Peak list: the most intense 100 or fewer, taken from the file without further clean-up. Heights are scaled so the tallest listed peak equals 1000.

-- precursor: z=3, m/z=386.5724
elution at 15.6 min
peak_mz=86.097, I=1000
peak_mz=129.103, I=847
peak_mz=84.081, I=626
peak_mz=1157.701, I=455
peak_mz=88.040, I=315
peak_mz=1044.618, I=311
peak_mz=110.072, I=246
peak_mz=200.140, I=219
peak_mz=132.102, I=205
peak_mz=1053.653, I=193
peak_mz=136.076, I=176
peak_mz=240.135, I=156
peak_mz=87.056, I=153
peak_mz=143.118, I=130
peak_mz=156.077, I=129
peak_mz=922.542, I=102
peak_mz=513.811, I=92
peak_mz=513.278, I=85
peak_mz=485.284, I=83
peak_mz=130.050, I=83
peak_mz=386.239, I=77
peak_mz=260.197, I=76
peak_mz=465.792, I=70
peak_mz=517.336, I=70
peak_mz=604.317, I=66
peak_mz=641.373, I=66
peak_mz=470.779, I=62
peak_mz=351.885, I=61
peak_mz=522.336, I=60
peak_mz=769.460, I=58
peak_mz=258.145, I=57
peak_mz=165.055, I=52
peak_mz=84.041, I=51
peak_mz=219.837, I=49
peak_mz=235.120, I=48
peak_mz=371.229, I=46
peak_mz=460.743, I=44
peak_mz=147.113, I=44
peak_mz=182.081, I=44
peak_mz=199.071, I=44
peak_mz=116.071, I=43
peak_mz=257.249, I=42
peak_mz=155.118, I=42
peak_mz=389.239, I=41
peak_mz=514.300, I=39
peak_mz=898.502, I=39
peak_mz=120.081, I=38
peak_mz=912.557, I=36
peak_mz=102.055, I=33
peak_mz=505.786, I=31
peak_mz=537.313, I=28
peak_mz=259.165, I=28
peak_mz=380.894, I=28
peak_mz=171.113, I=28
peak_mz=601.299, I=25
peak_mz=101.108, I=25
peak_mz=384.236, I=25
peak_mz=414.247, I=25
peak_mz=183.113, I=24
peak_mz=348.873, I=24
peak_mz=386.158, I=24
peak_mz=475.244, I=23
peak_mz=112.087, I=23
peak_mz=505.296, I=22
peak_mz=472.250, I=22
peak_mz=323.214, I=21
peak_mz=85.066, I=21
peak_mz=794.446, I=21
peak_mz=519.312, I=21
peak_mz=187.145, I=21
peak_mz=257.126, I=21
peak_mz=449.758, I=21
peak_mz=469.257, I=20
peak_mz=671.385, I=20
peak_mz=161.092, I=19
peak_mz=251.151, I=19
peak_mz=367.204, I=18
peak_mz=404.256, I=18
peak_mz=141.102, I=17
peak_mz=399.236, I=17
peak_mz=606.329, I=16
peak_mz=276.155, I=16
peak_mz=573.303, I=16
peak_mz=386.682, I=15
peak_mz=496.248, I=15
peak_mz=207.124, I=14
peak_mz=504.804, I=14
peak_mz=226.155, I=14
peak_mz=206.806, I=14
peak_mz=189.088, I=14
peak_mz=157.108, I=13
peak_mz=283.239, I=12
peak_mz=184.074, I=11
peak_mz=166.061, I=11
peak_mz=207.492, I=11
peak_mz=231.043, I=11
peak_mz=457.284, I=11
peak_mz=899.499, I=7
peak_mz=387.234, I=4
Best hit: NIREKKEKL
Est. probability: 0.99
Modified residues: none
Elemental formula: C50H92N16O15
Matched intensity: 48%
Source protein: Heat shock factor 2-binding protein (HSF2BP, O75031)
Taxon: Homo sapiens
Ion assignments: 84.081 imm(K-NH3) | 86.097 imm(L/I) | 87.056 a1 | 101.108 imm(K) | 102.055 imm(E) | 112.087 imm(R-NH3) | 132.102 y1 | 200.140 a2 | 260.197 y2 | 323.214 y5++ | 367.204 b3-NH3 | 371.229 y3-H2O | 380.894 precursor-NH3+++ | 384.236 b3 | 386.239 EKK internal | 389.239 y3 | 399.236 IRE internal | 414.247 REK internal | 449.758 b7++ | 457.284 y7-NH3++ | 465.792 y7++ | 485.284 a4 | 496.248 b4-NH3 | 504.804 b8-H2O++ | 505.296 b8-NH3++ | 513.278 b4 | 513.811 b8++ | 517.336 y4 | 522.336 y8++ | 641.373 b5 | 769.460 b6 | 898.502 b7 | 899.499 b7 13C | 912.557 y7-H2O | 1157.701 precursor

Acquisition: The sample was prepared from Homo sapiens. The sample: extract: MHC class I immunoprecipitated peptides. Prep note: protease digestion skipped. Run on orbitrap.